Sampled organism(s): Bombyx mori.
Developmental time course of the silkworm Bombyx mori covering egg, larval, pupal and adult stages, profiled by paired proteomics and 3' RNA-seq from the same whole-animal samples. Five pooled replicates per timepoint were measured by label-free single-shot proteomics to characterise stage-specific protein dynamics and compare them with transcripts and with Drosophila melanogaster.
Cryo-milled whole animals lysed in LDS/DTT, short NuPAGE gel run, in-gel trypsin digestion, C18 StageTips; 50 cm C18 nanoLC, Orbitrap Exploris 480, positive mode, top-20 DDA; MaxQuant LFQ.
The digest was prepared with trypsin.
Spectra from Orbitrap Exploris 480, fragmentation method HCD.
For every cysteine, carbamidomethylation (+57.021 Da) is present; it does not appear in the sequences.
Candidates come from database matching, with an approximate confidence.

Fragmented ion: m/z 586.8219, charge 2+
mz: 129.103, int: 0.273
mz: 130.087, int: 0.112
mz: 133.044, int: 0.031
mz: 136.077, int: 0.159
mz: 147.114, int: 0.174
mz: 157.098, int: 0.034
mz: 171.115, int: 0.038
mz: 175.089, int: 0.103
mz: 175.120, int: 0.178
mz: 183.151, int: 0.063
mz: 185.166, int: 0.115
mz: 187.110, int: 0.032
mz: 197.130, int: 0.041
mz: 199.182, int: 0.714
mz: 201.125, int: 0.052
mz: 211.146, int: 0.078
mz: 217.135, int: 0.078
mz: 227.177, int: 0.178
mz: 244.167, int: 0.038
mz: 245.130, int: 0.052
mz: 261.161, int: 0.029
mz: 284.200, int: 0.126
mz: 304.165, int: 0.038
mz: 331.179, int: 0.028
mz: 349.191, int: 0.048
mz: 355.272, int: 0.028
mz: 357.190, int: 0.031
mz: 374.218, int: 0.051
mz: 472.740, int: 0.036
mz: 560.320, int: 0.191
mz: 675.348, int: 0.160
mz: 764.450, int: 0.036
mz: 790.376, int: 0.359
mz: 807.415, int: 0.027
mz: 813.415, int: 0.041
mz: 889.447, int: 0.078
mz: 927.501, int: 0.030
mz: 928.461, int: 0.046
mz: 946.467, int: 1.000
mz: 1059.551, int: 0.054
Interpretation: LIGVDDSVAQR
Match confidence: 99%
Mods: none
Monoisotopic mass: 1171.6197 Da
Bonds covered: 8 of 10
Order not shown by the fragments: S7-V8, A9-Q10
Annotation: 175.12 y1, 374.22 y3, 560.32 y5, 675.35 y6, 790.38 y7, 889.45 y8, 946.47 y9, 1059.55 y10, 227.18 b2, 284.20 b3, 357.19 y3-NH3, 928.46 y9-H2O, 199.18 a2, 129.10 internal-GV-CO, 157.10 internal-GV, 171.12 internal-IG, 187.11 internal-SV